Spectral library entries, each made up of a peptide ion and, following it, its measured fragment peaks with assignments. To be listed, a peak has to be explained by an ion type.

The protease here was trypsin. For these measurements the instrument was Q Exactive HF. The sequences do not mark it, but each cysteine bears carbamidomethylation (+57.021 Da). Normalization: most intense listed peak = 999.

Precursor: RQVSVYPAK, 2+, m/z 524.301
129.102/167 <y1-H2O>, 130.086/104 <y1-NH3>,
136.076/180 <Y immonium>, 141.102/36 <int. PA-CO>,
147.113/278 <y1>, 169.097/56 <int. PA>,
187.107/17 <int. VS>, 200.139/22 <y2-H2O>,
218.150/99 <y2>, 261.124/13 <int. YP>,
276.666/21 <b5-H2O++>, 297.192/44 <y3-H2O>,
315.203/511 <y3>, 367.204/63 <b6++>,
384.235/15 <b3>, 415.729/38 <b7++>,
449.238/11 <int. VSVY>, 453.257/18 <b4-H2O>,
460.256/12 <y4-H2O>, 471.267/35 <b4>,
478.265/76 <y4>, 515.295/19 <p-H2O++>,
515.788/42 <p-NH3++>, 542.341/90 <a5>,
553.310/20 <b5-NH3>, 570.336/358 <b5>,
705.404/262 <a6>, 715.389/15 <b6-H2O>,
716.369/48 <b6-NH3>, 733.399/999 <b6>,
830.447/15 <b7>, 873.493/152 <a8>,
884.460/16 <b8-NH3>, 891.492/16 <y8>,
901.489/286 <b8>
Certainty: confident, 99%

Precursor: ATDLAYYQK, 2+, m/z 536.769
129.102/674 <y1-H2O>, 130.086/94 <y1-NH3>,
136.076/408 <Y immonium>, 145.097/360 <a2>,
147.113/256 <y1>, 155.081/223 <b2-H2O>,
173.092/240 <b2>, 201.123/145 <int. DL-CO>,
217.082/108 <int. TD>, 229.118/179 <int. DL>,
257.160/155 <y2-H2O>, 258.144/247 <y2-NH3>,
270.108/548 <b3-H2O>, 275.171/215 <y2>,
288.119/374 <b3>, 292.128/124 <int. YQ>,
300.155/134 <int. DLA>, 401.201/90 <b4>,
438.235/428 <y3>, 454.229/109 <b5-H2O>,
463.218/107 <int. DLAY>, 584.275/142 <y4-NH3>,
601.297/480 <y4>, 672.334/999 <y5>,
785.422/379 <y6>, 882.437/89 <y7-H2O>,
900.443/729 <y7>, 1001.487/105 <y8>
Certainty: confident, 99%

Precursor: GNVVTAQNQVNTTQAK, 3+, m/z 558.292
129.103/203 <y1-H2O>, 147.113/175 <y1>,
155.046/127 <b2-NH3>, 172.072/906 <b2>,
218.150/208 <y2>, 243.146/182 <a3>,
271.140/636 <b3>, 346.208/119 <y3>,
370.209/188 <b4>, 447.257/160 <y4>,
548.303/167 <y5>, 643.824/98 <y12-NH3++>,
644.336/99 <y6-H2O>, 645.318/116 <y6-NH3>,
662.348/999 <y6>, 761.416/509 <y7>,
889.475/138 <y8>, 1003.516/268 <y9>
Certainty: confident, 99%